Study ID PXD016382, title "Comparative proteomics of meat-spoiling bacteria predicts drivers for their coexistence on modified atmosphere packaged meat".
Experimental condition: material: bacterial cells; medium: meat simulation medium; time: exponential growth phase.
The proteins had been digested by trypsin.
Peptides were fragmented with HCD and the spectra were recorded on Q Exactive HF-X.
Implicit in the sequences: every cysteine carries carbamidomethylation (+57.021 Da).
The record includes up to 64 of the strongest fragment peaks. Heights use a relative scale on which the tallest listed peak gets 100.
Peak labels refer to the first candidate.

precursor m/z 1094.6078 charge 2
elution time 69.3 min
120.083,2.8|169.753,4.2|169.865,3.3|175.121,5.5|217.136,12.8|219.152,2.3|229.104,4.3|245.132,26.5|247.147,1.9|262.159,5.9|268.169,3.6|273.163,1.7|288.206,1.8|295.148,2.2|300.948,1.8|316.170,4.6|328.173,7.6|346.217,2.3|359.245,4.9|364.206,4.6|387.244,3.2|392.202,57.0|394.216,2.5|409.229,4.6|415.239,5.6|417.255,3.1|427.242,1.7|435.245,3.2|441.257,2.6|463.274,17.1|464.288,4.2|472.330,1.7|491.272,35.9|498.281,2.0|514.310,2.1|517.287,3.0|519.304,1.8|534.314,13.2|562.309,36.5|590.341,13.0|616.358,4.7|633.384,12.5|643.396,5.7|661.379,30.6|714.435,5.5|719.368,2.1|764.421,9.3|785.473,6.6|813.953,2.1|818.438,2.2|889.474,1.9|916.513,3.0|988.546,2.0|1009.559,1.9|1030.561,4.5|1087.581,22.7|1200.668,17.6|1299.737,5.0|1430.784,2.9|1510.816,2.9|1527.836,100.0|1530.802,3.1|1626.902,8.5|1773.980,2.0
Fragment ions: 175.121 [y1], 288.206 [y2], 359.245 [y3], 472.330 [y4], 643.396 [y6], 714.435 [y7], 785.473 [y8], 916.513 [y9], 1030.561 [y10], 1087.581 [y11], 1200.668 [y12], 1299.737 [y13], 1430.784 [y14], 1527.836 [y15], 764.421 [y15++], 1626.902 [y16], 813.953 [y16++], 1773.980 [y17], 1009.559 [y19++], 268.169 [b3], 415.239 [b4], 562.309 [b5], 661.379 [b6], 889.474 [b8], 988.546 [b9], 1510.816 [y15-NH3], 387.244 [a4], 534.314 [a5], 633.384 [a6], 217.136 [int(PF-CO)], 219.152 [int(FV-CO)], 229.104 [int(PM)], 245.132 [int(PF)], 247.147 [int(FV)], 295.148 [int(FF)], 316.170 [int(APF)], 328.173 [int(VPM)], 392.202 [int(PFF)], 394.216 [int(FFV)], 427.242 [int(VPMV)], 441.257 [int(PMVI)], 491.272 [int(PFFV)], 498.281 [int(PMVIG)], 719.368 [int(PFFVPM)], 120.083 [Imm-F]
Candidates, best first:
1. VAPFFVPMVIGNMAAGNIAIR - confident
PTMs: none | Monoisotopic mass: 2187.1697 Da | Precursor error: +14.3 ppm | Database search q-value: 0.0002